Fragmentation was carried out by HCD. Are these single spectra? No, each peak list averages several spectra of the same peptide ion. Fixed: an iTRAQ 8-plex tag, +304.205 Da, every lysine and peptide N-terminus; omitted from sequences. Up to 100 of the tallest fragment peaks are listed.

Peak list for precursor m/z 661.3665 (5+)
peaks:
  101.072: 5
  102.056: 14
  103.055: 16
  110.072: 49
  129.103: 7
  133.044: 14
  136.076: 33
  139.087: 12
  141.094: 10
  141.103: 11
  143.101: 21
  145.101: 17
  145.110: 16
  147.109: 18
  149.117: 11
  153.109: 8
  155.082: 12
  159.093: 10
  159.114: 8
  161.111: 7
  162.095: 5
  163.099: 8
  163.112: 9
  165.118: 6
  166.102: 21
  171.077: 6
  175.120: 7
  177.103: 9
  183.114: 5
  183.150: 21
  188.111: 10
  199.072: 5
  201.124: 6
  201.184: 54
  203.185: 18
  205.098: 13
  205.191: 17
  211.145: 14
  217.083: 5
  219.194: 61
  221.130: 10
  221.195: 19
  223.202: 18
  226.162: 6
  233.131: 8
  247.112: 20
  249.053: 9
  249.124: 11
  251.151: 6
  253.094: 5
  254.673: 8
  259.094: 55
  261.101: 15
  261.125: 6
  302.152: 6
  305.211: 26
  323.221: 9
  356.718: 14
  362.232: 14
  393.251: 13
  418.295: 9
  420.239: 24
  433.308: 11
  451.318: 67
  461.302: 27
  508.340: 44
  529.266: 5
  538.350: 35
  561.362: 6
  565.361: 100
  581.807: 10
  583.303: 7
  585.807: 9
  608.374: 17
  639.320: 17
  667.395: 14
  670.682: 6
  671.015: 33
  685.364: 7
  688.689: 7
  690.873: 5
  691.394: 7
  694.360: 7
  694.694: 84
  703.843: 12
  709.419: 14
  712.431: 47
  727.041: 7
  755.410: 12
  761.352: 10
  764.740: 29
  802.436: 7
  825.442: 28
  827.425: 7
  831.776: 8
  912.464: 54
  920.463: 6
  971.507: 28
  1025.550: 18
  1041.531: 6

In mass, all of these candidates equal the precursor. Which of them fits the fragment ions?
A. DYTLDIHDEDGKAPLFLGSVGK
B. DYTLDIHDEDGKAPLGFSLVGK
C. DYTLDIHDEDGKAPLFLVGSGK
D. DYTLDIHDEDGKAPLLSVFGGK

Candidate D, DYTLDIHDEDGKAPLLSVFGGK.

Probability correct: 0.99
Explained peaks: 565.361 [y3] | 694.694 [b13^3] | 451.318 [y1] | 912.464 [b5] | 110.072 [immonium H] | 712.431 [y4] | 508.340 [y2] | 136.076 [immonium Y] | 671.015 [b12^3] | 764.740 [b15^3] | 305.211 [intact tag] | 420.239 [b1] | 1025.550 [b6] | 639.320 [b8^2] | 356.718 [y4^2] | 102.056 [immonium E] | 703.843 [b9^2] | 433.308 [y1-H2O] | 761.352 [b10^2] | 581.807 [b7^2] | 254.673 [y2^2] | 802.436 [b16^3] | 583.303 [b2] | 727.041 [b14^3] | 226.162 [y1^2] | 1041.531 [b13^2] | 561.362 [internal GKA]